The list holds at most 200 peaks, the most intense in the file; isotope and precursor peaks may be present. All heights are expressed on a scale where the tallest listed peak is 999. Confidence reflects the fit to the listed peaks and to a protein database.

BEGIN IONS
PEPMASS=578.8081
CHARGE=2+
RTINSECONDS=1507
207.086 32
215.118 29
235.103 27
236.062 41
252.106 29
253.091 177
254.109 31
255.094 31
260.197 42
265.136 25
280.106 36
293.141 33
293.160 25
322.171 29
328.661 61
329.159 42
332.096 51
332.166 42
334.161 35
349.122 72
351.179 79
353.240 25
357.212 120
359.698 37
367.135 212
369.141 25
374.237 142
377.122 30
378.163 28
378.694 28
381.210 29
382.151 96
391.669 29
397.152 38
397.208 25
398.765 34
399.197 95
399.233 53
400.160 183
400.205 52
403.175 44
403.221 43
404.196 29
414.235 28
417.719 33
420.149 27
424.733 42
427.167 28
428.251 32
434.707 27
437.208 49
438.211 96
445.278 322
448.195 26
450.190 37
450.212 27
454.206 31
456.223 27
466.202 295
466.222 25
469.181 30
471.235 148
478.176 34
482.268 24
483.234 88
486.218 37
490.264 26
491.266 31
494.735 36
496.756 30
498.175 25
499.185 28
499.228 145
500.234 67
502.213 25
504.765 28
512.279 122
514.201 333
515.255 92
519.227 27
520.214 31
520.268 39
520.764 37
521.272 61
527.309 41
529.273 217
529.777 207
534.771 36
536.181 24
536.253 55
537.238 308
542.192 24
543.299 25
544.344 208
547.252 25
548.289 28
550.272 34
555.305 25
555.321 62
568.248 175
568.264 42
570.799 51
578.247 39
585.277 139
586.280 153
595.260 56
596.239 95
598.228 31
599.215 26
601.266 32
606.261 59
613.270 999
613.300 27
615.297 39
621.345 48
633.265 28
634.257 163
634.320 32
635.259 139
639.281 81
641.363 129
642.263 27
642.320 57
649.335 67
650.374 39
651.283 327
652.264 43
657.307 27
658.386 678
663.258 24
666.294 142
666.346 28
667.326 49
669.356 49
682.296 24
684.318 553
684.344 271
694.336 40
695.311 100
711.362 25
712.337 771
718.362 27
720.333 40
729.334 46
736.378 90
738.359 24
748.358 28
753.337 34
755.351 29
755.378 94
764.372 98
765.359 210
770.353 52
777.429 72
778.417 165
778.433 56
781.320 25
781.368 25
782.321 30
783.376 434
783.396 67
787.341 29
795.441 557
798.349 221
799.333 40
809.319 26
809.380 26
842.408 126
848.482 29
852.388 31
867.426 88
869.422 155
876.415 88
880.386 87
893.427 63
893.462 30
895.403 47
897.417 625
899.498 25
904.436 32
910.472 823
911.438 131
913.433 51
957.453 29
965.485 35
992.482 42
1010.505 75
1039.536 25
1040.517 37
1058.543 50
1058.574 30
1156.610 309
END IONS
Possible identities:
#1 VFDHNVANLK: 99%
PTMs: none; Theoretical neutral mass: 1155.6037 Da; Explained intensity: 56%; Cleavages seen: 9 of 9; Observed mass: 1155.602 Da
Explained peaks: {"260.197": "y_2", "374.237": "y_3", "445.278": "y_4", "544.344": "y_5", "658.386": "y_6", "795.441": "y_7", "910.472": "y_8", "529.273": "y_9^2", "499.228": "b_4", "613.270": "b_5", "712.337": "b_6", "783.376": "b_7", "897.417": "b_8", "1010.505": "b_9", "357.212": "y_3-17", "428.251": "y_4-17", "641.363": "y_6-17", "778.417": "y_7-17", "1039.536": "y_9-18", "1040.517": "y_9-17", "520.268": "y_9-18^2", "595.260": "b_5-18", "596.239": "b_5-17", "694.336": "b_6-18", "695.311": "b_6-17", "765.359": "b_7-18", "880.386": "b_8-17", "992.482": "b_9-18", "471.235": "a_4", "585.277": "a_5", "684.344": "a_6", "755.378": "a_7", "869.422": "a_8", "1156.610": "precursor", "252.106": "internal HN", "253.091": "internal DH", "351.179": "internal HNV", "367.135": "internal DHN", "399.197": "internal NVAN", "400.160": "internal FDH", "466.202": "internal DHNV", "514.201": "internal FDHN", "400.205": "internal NVAN isotope", "500.234": "b_4 isotope", "529.777": "y_9^2 isotope"}

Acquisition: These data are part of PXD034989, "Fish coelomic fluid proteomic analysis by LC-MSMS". The protease used was trypsin. What were the spectra measured on? timsTOF Pro.